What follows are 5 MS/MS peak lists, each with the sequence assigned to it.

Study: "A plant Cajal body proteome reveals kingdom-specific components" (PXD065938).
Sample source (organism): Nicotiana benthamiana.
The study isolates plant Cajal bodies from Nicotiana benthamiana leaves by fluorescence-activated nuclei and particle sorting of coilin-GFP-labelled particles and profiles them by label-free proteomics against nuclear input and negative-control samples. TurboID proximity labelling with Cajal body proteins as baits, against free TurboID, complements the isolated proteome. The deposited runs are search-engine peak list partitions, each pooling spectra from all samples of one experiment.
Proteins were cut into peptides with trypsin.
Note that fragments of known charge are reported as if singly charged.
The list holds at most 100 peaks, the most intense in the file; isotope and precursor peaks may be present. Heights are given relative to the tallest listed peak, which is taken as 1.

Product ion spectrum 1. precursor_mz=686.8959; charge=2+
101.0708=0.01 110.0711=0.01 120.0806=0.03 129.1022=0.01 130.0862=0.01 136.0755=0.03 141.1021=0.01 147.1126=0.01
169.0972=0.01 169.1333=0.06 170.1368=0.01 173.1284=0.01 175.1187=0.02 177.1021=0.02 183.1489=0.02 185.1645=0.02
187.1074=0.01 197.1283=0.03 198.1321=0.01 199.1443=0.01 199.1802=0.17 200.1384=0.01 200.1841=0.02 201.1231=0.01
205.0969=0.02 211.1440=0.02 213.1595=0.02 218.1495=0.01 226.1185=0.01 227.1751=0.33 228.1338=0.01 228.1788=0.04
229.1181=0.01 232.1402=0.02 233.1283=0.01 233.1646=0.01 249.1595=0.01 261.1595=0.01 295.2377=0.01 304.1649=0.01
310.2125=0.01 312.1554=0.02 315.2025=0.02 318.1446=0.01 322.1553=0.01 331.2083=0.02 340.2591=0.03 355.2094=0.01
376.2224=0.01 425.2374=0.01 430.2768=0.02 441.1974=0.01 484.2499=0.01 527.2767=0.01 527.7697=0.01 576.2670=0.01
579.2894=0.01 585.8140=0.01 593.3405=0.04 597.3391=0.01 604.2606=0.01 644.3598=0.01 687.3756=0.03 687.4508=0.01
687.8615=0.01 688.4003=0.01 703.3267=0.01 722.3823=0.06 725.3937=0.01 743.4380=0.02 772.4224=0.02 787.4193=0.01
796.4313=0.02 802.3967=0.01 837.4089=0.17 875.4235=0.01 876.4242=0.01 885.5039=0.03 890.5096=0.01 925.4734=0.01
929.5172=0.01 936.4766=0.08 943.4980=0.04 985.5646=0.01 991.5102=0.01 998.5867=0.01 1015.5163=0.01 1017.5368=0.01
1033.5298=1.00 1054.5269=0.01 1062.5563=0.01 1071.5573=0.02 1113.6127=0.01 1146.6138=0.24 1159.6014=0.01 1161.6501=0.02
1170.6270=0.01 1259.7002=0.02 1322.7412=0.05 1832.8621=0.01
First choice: ILLPVDEYVVGR
Reliability: firm
Other possibilities: -
Chemical formula: C64H105N15O18; Calculated mass: 1371.7762 Da; Precursor error: +0.8 ppm; Stretches of unproven order: none
Explained peaks:
mz,ion
136.08,immonium Y
169.13,internal PV-CO
170.14,internal PV-CO iso1
175.12,y1
183.15,internal LP-CO
197.13,internal PV
198.13,internal PV iso1
199.14,internal VV
199.18,a2
200.18,a2 iso1
211.14,internal LP
227.18,b2
228.18,b2 iso1
232.14,y2
310.21,internal LPV
312.16,internal PVD
331.21,y3
340.26,b3
425.24,internal LPVD
430.28,y4
441.20,internal PVDE
593.34,y5
604.26,internal PVDEY
703.33,internal PVDEYV
722.38,y6
837.41,y7
936.48,y8
1015.52,y9-H2O
1033.53,y9
1146.61,y10
1259.70,y11

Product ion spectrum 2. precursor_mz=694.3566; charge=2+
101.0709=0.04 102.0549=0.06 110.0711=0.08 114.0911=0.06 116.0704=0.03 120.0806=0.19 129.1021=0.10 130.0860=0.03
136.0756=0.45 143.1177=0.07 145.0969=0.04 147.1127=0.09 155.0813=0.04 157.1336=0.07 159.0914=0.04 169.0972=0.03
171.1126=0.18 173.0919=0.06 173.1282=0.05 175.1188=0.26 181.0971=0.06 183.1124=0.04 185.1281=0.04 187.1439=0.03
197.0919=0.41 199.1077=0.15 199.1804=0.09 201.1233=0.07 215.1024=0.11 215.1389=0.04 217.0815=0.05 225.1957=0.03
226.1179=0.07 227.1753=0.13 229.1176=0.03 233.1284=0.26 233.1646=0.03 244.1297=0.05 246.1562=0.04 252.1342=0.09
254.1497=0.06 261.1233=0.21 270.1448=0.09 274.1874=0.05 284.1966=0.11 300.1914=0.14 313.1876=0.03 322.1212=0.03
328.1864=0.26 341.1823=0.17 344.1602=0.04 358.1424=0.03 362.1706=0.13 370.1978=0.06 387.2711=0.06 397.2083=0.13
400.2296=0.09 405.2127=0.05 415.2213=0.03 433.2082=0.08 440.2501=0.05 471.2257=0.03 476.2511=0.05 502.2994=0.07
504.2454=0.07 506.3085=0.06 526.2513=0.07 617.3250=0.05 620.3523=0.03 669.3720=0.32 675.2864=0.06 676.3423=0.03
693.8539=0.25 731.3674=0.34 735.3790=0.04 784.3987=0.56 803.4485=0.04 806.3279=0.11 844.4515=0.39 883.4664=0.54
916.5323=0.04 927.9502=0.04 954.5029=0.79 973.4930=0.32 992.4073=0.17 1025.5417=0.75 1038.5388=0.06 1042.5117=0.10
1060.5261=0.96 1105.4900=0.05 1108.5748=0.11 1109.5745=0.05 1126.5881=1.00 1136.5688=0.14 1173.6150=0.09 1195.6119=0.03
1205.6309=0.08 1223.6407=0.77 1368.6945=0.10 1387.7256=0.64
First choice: [Acetyl]-TALSELNDDIVR
Reliability: firm
Other possibilities: -
Chemical formula: C58H98N16O23; Calculated mass: 1386.6991 Da; Precursor error: -0.3 ppm; Stretches of unproven order: T1-A2
Explained peaks:
mz,ion
102.05,immonium E
116.07,a1
175.12,y1
197.09,b2-H2O
215.10,b2
274.19,y2
300.19,a3
328.19,b3
387.27,y3
397.21,b4-H2O
415.22,b4
502.30,y4
526.25,b5-H2O
617.33,y5
731.37,y6
844.45,y7
973.49,y8
1042.51,y9-H2O
1060.53,y9
1173.62,y10
Probably co-isolated: YPTAAVDYFLAR [z=2] - y2 246.16, b2 261.12, b3 362.17, b4 433.21, b5 504.25, y4 506.31, y5 669.37, y6 784.40, y7 883.47, y8 954.50, y9 1025.54, y10 1126.59, y11 1223.64

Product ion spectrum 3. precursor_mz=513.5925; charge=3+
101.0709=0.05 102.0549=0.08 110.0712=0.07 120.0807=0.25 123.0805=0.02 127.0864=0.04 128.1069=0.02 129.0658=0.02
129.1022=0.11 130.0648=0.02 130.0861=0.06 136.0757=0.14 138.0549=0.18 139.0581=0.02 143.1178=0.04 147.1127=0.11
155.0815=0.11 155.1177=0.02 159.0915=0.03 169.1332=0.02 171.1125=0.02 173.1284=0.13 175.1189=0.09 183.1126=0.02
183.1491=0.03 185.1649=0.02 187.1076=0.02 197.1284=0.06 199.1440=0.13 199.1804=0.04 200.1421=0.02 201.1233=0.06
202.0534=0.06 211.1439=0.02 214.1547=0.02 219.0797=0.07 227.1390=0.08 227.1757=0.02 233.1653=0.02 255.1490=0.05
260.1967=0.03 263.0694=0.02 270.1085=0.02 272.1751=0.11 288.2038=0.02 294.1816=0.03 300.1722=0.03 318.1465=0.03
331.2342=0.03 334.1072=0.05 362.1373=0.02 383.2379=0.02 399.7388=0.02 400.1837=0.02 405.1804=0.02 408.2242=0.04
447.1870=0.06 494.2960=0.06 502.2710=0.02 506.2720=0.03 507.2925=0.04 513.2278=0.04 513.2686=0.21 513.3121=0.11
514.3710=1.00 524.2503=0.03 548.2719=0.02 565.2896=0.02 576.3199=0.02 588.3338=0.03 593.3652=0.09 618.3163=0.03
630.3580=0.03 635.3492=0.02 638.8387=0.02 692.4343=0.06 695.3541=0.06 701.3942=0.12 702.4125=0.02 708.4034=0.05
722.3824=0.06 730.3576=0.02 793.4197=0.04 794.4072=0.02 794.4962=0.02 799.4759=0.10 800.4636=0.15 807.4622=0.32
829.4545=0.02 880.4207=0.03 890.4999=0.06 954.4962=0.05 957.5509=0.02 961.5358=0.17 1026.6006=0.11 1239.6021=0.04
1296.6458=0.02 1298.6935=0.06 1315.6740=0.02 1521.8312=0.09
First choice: WLPGYEASQVNFK
Reliability: firm
Other possibilities: -
Chemical formula: C73H103N17O20; Calculated mass: 1537.7565 Da; Precursor error: -0.6 ppm; Stretches of unproven order: W1-L2, P3-E6
Explained peaks:
mz,ion
101.07,immonium Q
102.05,immonium E
120.08,immonium F
129.10,y1-H2O
130.09,y1-NH3
136.08,immonium Y
147.11,y1
159.09,immonium W
272.18,a2
294.18,y2
300.17,b2
408.22,y3
507.29,y4
635.35,y5
722.38,y6
793.42,y7
1239.60,y11

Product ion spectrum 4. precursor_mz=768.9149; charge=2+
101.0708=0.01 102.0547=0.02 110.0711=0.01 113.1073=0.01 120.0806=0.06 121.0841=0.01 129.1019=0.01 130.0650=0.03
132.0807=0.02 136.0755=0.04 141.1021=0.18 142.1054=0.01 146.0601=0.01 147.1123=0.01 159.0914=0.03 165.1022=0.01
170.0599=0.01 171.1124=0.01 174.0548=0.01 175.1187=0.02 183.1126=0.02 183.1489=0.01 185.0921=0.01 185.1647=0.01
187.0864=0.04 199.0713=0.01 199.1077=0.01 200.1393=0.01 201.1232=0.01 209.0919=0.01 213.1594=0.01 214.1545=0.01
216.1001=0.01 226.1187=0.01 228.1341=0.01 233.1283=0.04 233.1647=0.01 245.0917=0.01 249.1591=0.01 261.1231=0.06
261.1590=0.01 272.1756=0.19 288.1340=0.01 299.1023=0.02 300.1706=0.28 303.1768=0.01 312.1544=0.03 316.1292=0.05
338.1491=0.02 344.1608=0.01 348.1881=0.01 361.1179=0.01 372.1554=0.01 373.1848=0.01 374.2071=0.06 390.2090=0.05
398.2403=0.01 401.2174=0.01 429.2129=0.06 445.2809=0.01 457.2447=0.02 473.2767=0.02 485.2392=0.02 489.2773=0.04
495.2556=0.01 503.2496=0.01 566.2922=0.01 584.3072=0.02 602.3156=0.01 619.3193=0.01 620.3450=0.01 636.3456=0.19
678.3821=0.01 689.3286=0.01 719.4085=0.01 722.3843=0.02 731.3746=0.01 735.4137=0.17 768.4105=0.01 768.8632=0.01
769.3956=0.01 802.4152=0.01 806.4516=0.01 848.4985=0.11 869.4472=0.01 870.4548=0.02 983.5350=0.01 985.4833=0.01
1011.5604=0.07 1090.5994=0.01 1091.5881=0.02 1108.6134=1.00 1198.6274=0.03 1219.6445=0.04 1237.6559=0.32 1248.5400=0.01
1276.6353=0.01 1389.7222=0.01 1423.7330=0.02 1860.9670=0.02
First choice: IWEPYLVFVSQR
Reliability: firm
Other possibilities: -
Chemical formula: C75H109N17O18; Calculated mass: 1535.8136 Da; Precursor error: +1.0 ppm; Stretches of unproven order: none
Explained peaks:
mz,ion
101.07,immonium Q
102.05,immonium E
120.08,immonium F
121.08,immonium F iso1
136.08,immonium Y
159.09,immonium W
175.12,y1
185.16,internal LV-CO
213.16,internal LV
233.13,internal PY-CO
261.12,internal PY
272.18,a2
288.13,internal WE-CO
300.17,b2
303.18,y2
316.13,internal WE
373.18,y3-NH3
374.21,internal PYL
390.21,y3
401.22,a3
429.21,b3
473.28,internal PYLV
489.28,y4
503.25,internal EPYL
620.35,internal PYLVF
636.35,y5
689.33,b5
719.41,internal PYLVFV
735.41,y6
802.42,b6
848.50,y7
1011.56,y8
1090.60,y9-H2O
1091.59,y9-NH3
1108.61,y9
1219.64,y10-H2O
1237.66,y10
1423.73,y11

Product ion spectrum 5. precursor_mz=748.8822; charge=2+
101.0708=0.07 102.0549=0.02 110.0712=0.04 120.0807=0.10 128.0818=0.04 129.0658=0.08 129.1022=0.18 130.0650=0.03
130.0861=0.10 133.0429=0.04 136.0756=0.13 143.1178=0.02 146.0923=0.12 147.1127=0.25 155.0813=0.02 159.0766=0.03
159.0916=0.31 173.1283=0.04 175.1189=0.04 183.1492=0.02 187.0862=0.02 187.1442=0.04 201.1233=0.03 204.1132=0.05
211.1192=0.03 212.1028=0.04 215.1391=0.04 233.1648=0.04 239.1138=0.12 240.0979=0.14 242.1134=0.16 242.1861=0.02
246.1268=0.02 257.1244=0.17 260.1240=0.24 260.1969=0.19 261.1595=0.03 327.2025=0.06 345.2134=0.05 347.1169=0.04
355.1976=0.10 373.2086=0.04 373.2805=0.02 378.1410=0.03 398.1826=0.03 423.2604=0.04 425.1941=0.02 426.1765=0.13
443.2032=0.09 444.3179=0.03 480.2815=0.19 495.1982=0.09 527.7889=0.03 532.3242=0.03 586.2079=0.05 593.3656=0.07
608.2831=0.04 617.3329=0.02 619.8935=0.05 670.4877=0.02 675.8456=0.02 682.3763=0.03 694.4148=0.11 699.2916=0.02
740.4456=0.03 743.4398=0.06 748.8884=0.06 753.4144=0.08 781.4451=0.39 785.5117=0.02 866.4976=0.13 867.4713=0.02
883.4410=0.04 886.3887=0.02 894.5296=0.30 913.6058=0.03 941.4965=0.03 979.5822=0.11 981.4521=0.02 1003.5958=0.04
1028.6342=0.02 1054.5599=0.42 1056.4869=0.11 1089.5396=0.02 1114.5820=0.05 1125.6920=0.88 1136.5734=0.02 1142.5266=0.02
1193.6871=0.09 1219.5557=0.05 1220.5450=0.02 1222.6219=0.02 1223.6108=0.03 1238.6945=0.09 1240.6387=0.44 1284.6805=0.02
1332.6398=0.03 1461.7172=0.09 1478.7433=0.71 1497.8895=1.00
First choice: QQWC[Carbamidomethyl]LSTLGYLK
Reliability: firm
Other possibilities: -
Chemical formula: C68H105N17O19S; Calculated mass: 1495.7493 Da; Precursor error: +0.3 ppm; Stretches of unproven order: none
Explained peaks:
mz,ion
101.07,a1
129.10,y1-H2O
130.09,y1-NH3
133.04,immonium C(cam)
136.08,immonium Y
147.11,y1
159.09,immonium W
173.13,internal LS-CO
187.14,internal TL-CO
201.12,internal LS
215.14,internal TL
239.11,b2-H2O
240.10,b2-NH3
242.19,y2-H2O
257.12,b2
260.20,y2
347.12,internal WC[Carbamidomethyl]
423.26,y3
425.19,b3-H2O
426.18,b3-NH3
443.20,b3
480.28,y4
527.79,y9²⁺
586.21,b4-NH3
593.37,y5
675.85,y11-H2O²⁺
694.41,y6
699.29,b5-NH3
781.45,y7
886.39,b7-H2O
894.53,y8
1054.56,y9
1056.49,b9-H2O
1219.56,b10-H2O
1222.62,y10-H2O
1223.61,y10-NH3
1240.64,y10
1332.64,b11-H2O